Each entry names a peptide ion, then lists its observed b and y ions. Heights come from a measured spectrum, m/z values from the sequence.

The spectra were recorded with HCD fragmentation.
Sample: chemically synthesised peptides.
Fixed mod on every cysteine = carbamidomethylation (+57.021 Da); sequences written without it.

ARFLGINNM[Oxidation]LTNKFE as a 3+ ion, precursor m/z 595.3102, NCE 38
545.319;100 "b5"
148.060;51 "y1"
658.404;49 "b6"
772.446;47 "b7"
423.224;33 "y3"
886.489;33 "b8"
295.129;30 "y2"
488.298;30 "b4"
638.314;24 "y5"
228.146;18 "b2"
443.748;16 "b8^2+"
537.267;15 "y4"
375.214;13 "b3"
751.398;11 "y6"
620.306;6 "y10^2+"
1033.525;6 "b9"
386.727;4 "b7^2+"
898.434;3 "y7"
273.163;2 "b5^2+"
329.705;2 "b6^2+"
449.721;1 "y7^2+"
1146.609;1 "b10"

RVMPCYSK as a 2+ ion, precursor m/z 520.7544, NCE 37
644.301;100 "b5"
387.217;93 "b3"
234.145;59 "y2"
147.113;41 "y1"
807.364;29 "b6"
654.292;21 "y5"
894.396;19 "b7"
397.208;18 "y3"
256.177;9 "b2"
484.270;9 "b4"
557.239;7 "y4"
242.639;5 "b4^2+"
322.654;5 "b5^2+"
785.332;5 "y6"
393.170;3 "y6^2+"
447.702;3 "b7^2+"
884.400;2 "y7"

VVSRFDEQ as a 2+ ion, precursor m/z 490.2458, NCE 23
781.348;100 "y6"
833.415;35 "b7"
199.144;24 "b2"
147.076;19 "y1"
880.416;17 "y7"
704.373;11 "b6"
440.712;4 "y7^2+"
442.277;3 "b4"
694.315;3 "y5"
417.211;2 "b7^2+"
589.346;2 "b5"

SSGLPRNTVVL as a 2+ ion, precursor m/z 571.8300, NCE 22
912.490;100 "b9"
506.283;75 "b10^2+"
231.170;70 "y2"
456.749;57 "b9^2+"
798.483;43 "y7"
345.177;20 "b4"
1011.558;18 "b10"
132.102;15 "y1"
232.093;9 "b3"
407.214;8 "b8^2+"
813.421;8 "b8"
175.071;4 "b2"
968.589;4 "y9"
399.745;2 "y7^2+"
484.798;2 "y9^2+"
598.331;1 "b6"

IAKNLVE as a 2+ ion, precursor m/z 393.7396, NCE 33
148.060;100 "y1"
427.266;59 "b4"
540.350;53 "b5"
673.388;22 "y6"
602.351;19 "y5"
185.128;16 "b2"
247.129;16 "y2"
313.223;10 "b3"
639.419;5 "b6"
474.256;3 "y4"
270.679;2 "b5^2+"

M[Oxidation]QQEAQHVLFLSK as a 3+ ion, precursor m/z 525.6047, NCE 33
234.145;100 "y2"
607.381;95 "y5"
147.113;63 "y1"
494.297;51 "y4"
586.327;51 "y10^2+"
422.258;49 "y7^2+"
521.806;43 "y9^2+"
347.229;42 "y3"
276.101;38 "b2"
706.450;38 "y6"
843.509;36 "y7"
435.182;34 "b7^2+"
650.356;25 "y11^2+"
484.716;23 "b8^2+"
541.258;19 "b9^2+"
404.160;15 "b3"
533.202;13 "b4"
604.240;12 "b5"
732.298;12 "b6"
1042.604;8 "y9"
486.287;7 "y8^2+"
614.793;7 "b10^2+"
714.386;5 "y12^2+"
869.357;5 "b7"
971.567;5 "y8"
1081.510;4 "b9"
1171.647;3 "y10"
968.425;2 "b8"

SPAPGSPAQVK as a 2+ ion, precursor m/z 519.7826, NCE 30
783.436;100 "y8"
392.222;72 "y8^2+"
185.092;44 "b2"
256.129;41 "b3"
854.473;24 "y9"
686.383;16 "y7"
427.740;14 "y9^2+"
542.330;13 "y5"
476.267;8 "y10^2+"
629.362;5 "y6"
147.113;4 "y1"
246.181;3 "y2"
793.384;2 "b9"
353.182;1 "b4"
374.240;1 "y3"
497.235;1 "b6"

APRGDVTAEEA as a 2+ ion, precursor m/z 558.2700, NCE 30
897.442;100 "b9"
768.400;72 "b8"
697.363;44 "b7"
449.225;24 "b9^2+"
219.098;18 "y2"
596.315;18 "b6"
384.704;15 "b8^2+"
349.185;9 "b7^2+"
497.247;9 "b5"
348.140;6 "y3"
513.746;6 "b10^2+"
1026.485;4 "b10"
169.097;2 "b2"

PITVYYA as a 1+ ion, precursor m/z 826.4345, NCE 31
312.192;100 "b3"
211.144;48 "b2"
411.260;37 "b4"
574.324;22 "b5"
253.118;12 "y2"
416.182;9 "y3"

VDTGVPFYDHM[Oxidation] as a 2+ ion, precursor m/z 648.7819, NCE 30
825.324;100 "y6"
373.172;38 "b4"
303.112;19 "y2"
413.165;18 "y6^2+"
215.103;16 "b2"
472.240;13 "b5"
581.202;9 "y4"
418.139;8 "y3"
316.150;5 "b3"
1082.461;5 "y9"
728.271;4 "y5"
981.413;4 "y8"
924.392;3 "y7"
1197.488;2 "y10"
166.053;1 "y1"

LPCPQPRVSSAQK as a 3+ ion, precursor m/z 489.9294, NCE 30
549.307;100 "y10^2+"
629.322;47 "y11^2+"
677.848;27 "y12^2+"
147.113;20 "y1"
1097.606;11 "y10"
872.495;10 "y8"
211.144;8 "b2"
371.175;6 "b3"
436.751;4 "y8^2+"
500.780;4 "y9^2+"
597.308;2 "b11^2+"
661.338;2 "b12^2+"